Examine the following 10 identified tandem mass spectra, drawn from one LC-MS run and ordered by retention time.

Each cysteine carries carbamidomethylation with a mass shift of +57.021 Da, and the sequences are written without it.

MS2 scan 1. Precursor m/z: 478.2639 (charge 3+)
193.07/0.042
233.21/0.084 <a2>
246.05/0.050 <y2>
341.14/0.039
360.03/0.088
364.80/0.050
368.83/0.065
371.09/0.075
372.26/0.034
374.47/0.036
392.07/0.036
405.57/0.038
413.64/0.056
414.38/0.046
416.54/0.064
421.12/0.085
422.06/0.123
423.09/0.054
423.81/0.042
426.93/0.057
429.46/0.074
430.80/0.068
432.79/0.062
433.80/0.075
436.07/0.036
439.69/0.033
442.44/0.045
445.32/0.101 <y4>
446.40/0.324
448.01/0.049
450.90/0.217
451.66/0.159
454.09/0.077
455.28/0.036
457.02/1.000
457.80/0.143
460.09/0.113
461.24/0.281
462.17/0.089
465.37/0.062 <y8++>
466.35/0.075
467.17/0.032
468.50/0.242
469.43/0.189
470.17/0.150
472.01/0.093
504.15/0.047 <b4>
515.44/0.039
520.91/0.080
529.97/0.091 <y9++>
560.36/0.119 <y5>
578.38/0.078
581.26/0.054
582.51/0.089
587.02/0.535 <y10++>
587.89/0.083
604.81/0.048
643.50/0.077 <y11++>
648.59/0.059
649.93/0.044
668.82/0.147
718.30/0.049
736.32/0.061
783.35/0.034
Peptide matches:
#1 M[+15.9949]INEIKKDAQAR (98%)
Intensity explained: 17%
Measured neutral mass: 1431.770 Da

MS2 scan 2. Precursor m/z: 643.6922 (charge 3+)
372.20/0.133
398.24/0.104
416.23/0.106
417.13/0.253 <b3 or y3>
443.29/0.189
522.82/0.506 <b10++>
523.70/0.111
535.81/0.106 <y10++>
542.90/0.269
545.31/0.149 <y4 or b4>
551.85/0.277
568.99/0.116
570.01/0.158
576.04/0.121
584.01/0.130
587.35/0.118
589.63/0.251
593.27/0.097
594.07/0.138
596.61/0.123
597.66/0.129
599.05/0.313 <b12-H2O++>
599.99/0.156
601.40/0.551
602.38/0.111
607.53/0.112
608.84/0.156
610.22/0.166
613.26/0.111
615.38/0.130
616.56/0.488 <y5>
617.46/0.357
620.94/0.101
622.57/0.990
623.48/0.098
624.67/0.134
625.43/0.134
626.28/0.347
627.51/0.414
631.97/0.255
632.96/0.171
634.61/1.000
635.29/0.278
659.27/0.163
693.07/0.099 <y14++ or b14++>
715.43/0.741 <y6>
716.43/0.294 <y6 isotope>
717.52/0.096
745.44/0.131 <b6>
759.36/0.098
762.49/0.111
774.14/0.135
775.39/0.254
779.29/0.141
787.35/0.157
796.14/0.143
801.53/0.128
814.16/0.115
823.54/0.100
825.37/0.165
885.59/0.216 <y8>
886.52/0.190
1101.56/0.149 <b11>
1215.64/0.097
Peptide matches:
#1 RLM[+15.9949]QEAGGNAGLVAKIER (99%)
Intensity explained: 25%
Measured neutral mass: 1928.055 Da

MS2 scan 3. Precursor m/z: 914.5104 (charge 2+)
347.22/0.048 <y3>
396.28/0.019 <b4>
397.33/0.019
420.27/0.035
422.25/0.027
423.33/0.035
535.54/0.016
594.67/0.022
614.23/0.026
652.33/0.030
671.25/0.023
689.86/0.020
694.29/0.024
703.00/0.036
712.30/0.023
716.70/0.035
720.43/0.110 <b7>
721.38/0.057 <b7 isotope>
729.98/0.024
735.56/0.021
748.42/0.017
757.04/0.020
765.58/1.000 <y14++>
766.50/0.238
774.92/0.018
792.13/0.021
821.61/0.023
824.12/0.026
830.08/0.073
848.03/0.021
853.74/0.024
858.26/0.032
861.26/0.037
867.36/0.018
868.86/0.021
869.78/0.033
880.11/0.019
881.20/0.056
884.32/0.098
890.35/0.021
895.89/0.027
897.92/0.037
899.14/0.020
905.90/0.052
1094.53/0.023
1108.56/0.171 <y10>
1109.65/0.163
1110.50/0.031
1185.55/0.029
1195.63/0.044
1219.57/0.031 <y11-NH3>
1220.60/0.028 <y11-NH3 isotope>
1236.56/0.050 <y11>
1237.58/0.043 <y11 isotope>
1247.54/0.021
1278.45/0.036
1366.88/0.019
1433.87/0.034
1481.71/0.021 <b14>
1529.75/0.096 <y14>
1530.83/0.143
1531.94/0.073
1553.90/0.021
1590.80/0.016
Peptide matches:
#1 LGKPPVQPLYTTADAEK (99%)
Intensity explained: 45%
Measured neutral mass: 1827.006 Da

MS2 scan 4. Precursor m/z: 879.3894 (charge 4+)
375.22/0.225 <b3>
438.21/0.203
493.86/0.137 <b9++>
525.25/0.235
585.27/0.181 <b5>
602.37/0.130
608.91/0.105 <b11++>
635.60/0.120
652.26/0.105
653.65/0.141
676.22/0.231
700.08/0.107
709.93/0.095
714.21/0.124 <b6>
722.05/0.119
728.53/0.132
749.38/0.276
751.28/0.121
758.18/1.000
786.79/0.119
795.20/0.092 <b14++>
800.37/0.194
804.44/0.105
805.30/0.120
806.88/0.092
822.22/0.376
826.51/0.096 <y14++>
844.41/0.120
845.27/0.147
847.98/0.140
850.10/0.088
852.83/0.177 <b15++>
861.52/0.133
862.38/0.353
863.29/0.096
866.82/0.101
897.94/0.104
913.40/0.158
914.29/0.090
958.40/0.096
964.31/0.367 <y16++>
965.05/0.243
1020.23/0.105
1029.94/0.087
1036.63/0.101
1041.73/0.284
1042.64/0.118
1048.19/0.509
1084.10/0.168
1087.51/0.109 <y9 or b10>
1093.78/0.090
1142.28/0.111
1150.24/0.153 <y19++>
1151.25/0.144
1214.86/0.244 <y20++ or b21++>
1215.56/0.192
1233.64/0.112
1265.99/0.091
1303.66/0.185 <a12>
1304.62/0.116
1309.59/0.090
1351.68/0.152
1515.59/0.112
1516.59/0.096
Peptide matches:
#1 M[+15.9949]KVPLEANSTEDEQDCFSDNTHNAHFYNGK (90%)
Intensity explained: 20%
Measured neutral mass: 3513.528 Da

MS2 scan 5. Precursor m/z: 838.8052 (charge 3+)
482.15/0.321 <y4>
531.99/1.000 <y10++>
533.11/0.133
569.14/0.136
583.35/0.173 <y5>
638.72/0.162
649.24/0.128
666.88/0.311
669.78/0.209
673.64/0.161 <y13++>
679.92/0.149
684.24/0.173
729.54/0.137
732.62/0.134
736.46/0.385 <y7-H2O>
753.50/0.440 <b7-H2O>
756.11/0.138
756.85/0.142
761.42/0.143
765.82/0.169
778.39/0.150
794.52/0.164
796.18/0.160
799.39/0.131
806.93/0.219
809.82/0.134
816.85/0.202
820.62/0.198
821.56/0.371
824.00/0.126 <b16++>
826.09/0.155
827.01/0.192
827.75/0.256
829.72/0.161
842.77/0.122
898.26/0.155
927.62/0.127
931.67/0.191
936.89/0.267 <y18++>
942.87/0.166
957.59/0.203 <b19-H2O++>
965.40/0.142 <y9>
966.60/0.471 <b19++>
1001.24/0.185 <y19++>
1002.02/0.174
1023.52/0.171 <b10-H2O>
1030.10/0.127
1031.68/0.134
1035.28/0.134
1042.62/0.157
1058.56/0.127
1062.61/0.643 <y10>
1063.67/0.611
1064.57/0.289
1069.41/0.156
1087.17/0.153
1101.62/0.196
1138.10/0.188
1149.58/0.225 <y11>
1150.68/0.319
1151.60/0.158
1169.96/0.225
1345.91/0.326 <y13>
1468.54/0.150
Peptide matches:
#1 ELASLKEAAQKPVSPPNGNTPLPR (90%)
Intensity explained: 37%
Measured neutral mass: 2513.394 Da

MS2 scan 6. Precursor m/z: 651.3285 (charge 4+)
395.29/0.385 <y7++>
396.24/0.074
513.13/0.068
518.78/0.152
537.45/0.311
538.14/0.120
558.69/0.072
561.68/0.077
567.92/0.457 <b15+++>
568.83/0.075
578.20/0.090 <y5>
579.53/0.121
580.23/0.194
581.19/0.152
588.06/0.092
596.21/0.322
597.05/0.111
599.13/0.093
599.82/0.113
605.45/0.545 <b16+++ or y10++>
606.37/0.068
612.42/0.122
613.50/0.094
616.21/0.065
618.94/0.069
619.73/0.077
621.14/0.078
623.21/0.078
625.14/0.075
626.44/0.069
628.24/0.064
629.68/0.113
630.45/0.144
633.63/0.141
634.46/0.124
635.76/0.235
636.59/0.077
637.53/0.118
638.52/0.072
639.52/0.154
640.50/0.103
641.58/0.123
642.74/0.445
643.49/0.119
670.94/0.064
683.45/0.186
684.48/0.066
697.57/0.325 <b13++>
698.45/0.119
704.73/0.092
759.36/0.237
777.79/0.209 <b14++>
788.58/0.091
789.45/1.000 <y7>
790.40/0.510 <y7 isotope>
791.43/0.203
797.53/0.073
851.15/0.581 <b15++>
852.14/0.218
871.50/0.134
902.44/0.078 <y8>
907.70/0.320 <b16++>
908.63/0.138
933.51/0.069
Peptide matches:
#1 IKDYPTHAASLPVCM[+15.9949]IPNCAATR (90%)
Intensity explained: 40%
Measured neutral mass: 2601.285 Da

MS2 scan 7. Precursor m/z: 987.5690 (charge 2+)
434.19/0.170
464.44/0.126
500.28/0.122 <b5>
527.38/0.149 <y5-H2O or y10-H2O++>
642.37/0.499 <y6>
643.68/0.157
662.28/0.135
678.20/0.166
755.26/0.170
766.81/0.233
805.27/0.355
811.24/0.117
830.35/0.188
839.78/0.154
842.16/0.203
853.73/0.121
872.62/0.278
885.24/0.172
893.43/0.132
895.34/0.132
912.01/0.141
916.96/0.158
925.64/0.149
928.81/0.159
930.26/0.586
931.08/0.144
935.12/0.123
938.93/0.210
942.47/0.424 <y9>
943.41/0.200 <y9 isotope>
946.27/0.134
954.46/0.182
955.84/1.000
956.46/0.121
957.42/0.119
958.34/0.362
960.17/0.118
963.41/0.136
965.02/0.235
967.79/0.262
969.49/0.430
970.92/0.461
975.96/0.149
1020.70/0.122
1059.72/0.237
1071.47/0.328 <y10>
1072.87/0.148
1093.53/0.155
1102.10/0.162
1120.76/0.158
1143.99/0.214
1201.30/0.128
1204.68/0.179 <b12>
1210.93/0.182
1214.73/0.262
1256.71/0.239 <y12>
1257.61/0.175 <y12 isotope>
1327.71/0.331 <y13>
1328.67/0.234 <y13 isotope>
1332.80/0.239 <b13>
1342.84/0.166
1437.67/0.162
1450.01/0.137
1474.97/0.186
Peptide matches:
#1 SLVSLFAGKETAKPVAAER (90%)
Intensity explained: 22%
Measured neutral mass: 1973.123 Da

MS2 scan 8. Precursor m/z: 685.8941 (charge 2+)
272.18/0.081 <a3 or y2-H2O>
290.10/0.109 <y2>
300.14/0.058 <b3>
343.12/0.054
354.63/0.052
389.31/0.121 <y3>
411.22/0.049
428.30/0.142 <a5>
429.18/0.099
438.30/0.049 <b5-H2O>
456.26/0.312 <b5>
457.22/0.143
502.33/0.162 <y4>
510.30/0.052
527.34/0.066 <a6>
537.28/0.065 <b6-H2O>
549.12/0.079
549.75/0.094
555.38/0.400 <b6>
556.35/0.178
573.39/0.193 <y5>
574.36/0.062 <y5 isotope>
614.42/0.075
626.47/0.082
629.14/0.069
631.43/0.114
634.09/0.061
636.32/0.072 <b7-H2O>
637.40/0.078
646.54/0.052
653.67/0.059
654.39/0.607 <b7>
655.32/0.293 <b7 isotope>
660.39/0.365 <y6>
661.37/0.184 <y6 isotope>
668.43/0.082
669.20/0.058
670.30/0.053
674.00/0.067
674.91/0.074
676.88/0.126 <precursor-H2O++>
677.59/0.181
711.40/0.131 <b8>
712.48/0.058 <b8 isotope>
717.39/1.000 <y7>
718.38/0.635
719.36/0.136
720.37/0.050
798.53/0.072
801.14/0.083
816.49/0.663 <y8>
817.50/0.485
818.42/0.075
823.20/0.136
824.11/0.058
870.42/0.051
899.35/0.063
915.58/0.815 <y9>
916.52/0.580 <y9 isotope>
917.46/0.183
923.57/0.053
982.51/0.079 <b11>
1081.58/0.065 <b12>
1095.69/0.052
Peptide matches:
#1 LADGVVVGSALVDR (99%)
Intensity explained: 63%
Measured neutral mass: 1369.774 Da

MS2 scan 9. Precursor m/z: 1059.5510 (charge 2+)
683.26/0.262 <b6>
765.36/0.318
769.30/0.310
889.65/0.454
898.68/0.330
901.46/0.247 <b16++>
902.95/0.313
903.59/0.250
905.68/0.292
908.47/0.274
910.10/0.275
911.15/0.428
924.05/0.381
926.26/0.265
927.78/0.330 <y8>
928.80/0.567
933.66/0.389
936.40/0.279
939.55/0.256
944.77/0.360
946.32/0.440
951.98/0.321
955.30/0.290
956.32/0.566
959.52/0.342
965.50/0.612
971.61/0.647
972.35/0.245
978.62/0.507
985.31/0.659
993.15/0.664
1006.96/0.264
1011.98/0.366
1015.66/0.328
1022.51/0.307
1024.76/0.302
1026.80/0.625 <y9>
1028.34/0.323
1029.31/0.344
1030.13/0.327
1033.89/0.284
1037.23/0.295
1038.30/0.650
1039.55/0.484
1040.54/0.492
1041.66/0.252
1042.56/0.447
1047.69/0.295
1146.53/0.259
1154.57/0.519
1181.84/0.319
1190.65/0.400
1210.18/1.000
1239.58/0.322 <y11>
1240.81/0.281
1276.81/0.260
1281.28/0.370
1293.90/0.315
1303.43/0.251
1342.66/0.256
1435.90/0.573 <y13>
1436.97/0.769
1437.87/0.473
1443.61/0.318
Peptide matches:
#1 CYGSTNPVNVVYATFKGLK (90%)
Intensity explained: 9%
Measured neutral mass: 2117.087 Da

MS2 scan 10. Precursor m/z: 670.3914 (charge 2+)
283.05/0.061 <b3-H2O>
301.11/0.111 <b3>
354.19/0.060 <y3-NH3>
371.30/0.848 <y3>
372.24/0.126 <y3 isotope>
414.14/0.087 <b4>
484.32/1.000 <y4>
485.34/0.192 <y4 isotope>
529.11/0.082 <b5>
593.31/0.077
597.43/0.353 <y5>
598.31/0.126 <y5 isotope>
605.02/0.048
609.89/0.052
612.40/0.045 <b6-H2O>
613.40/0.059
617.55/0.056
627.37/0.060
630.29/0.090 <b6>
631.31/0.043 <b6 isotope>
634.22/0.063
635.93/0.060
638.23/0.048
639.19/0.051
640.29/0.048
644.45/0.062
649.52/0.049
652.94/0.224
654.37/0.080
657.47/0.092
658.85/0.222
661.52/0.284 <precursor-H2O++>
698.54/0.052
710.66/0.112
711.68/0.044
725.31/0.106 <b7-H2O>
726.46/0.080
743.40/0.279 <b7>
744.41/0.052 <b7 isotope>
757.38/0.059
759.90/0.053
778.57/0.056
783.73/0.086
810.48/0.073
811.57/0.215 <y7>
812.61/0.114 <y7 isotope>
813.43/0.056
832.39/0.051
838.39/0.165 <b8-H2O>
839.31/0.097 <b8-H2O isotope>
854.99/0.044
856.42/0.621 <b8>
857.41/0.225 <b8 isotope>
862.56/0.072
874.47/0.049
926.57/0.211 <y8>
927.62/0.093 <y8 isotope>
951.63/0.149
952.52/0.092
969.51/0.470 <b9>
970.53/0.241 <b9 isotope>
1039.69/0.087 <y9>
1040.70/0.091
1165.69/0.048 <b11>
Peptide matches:
#1 DGQLDTLILPVR (99%)
Intensity explained: 72%
Measured neutral mass: 1338.768 Da

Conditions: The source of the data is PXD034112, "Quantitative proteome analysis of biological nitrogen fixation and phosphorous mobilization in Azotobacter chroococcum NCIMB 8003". Cells washed in phosphate buffer, sonicated, proteins precipitated with 2D Clean-Up kit, resuspended in urea buffer; label-free LC-MS/MS on Orbitrap Fusion. Conditions of this sample: organism: Azotobacter chroococcum; strain: NCIMB 8003; material: cells. Digestion of the proteins employed trypsin. Recorded with CID fragmentation (instrument: Orbitrap Fusion). Fragment masses are of low resolution, good to about 0.5 m/z.